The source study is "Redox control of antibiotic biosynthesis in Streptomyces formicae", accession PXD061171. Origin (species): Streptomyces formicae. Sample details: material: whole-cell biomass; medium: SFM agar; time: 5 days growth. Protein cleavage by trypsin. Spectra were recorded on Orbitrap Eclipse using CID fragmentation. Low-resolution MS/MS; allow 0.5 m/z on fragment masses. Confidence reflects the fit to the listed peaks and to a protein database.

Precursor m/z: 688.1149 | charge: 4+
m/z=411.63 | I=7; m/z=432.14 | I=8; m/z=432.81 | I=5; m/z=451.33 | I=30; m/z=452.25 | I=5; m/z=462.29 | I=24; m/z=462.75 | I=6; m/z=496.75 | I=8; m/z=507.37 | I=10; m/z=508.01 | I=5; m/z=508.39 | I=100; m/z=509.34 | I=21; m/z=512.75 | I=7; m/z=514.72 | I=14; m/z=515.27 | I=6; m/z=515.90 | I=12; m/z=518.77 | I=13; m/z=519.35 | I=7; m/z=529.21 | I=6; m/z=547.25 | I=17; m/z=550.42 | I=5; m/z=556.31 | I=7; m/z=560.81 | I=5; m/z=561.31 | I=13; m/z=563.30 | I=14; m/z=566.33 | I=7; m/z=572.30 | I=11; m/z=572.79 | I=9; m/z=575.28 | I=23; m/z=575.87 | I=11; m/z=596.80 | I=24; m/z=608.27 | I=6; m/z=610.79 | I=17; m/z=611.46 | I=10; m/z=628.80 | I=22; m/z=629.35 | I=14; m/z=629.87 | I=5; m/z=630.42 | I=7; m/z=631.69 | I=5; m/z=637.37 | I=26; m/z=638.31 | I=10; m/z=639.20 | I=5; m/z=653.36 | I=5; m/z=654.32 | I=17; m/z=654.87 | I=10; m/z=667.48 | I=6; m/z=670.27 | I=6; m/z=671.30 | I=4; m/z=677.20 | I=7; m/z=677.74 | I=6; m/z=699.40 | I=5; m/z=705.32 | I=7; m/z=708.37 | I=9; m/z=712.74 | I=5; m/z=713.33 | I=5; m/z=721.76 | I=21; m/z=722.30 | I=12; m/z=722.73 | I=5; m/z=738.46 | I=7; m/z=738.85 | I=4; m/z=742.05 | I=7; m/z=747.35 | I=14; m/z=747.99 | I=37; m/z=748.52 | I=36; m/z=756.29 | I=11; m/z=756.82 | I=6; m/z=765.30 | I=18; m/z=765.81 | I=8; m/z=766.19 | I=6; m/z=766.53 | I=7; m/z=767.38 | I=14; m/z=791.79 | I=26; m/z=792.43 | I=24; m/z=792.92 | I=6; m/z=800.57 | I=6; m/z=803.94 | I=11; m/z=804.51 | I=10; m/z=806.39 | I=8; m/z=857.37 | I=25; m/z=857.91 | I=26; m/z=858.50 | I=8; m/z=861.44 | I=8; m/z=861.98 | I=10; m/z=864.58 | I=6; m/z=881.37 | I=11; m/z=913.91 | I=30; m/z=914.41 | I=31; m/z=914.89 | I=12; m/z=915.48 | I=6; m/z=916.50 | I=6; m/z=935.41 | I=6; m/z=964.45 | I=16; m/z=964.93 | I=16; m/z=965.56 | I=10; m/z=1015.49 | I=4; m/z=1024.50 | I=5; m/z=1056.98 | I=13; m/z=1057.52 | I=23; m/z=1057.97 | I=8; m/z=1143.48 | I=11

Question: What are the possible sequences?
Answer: [TMTpro]-TTTGTDFDLDASAILTNAEGK[TMTpro], probability 0.99

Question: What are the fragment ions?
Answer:
451.33	y1
452.25	y1 M+1
507.37	b2
508.39	y2
509.34	y2 M+1
608.27	b3
637.37	y3
638.31	y3 M+1
654.32	y10(2+)
708.37	y4
721.76	b11(2+)
747.35	y12(2+)
748.52	b5-18
765.30	b12(2+)
803.94	y13(2+)
857.37	b14(2+)
861.44	y14(2+)
881.37	b6
914.41	b15(2+)
964.45	b16(2+)
1056.98	b18(2+)
1143.48	b8

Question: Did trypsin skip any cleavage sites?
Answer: Zero.